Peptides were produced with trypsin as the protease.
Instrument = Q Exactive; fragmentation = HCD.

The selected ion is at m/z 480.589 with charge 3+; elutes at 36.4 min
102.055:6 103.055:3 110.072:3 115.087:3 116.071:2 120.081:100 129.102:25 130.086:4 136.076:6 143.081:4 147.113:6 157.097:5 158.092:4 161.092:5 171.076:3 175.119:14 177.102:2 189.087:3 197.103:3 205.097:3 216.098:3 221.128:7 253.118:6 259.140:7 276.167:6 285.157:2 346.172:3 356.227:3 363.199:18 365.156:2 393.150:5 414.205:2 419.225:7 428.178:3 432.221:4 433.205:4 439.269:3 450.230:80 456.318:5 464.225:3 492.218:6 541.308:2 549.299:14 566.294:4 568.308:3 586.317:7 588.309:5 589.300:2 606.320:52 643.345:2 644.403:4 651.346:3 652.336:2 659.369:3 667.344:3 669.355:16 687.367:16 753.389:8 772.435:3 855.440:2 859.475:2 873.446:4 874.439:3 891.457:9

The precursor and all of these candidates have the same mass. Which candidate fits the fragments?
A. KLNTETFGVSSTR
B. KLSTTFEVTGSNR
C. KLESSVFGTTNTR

A fits best. b and y ions matched to peaks: 11 for A, 1 for B and 2 for C.

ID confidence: confident
Peak assignments:
175.119,y1
276.167,y2
363.199,y3
450.230,y4
549.299,y5
606.320,y6
753.389,y7
356.227,b3
586.317,b5
687.367,b6
891.457,b8
158.092,y1-NH3
259.140,y2-NH3
346.172,y3-NH3
432.221,y4-H2O
433.205,y4-NH3
588.309,y6-H2O
439.269,b4-H2O
568.308,b5-H2O
669.355,b6-H2O
873.446,b8-H2O
659.369,a6
129.102,internal-GV-CO
157.097,internal-GV
161.092,internal-ST-CO
171.076,internal-ST-H2O
177.102,internal-FG-CO
189.087,internal-ST
205.097,internal-FG
216.098,internal-NT
102.055,imm. E
120.081,imm. F